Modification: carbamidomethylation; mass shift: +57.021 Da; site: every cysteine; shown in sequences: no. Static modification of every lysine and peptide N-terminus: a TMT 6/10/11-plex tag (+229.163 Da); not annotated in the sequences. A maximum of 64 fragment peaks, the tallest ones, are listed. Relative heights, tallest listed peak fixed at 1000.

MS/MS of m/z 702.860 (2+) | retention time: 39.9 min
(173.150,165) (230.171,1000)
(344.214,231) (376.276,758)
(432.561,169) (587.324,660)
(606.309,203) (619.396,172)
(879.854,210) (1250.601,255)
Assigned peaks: 230.17: whole tag; 376.28: y1; 344.21: b1; 606.31: b3
Top candidate: NFDEYMK, 0.98
PTMs: only the fixed ones
Elemental formula: C58[13C]8H99N11[15N]2O18S
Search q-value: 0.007
Measured neutral mass: 1403.705 Da
Order not shown by the fragments: F2-D3, E4-M6

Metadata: Species of origin: Danio rerio. Sample details: material: liver; time: 21 days exposure. Protein cleavage by trypsin. Data were collected on Q Exactive.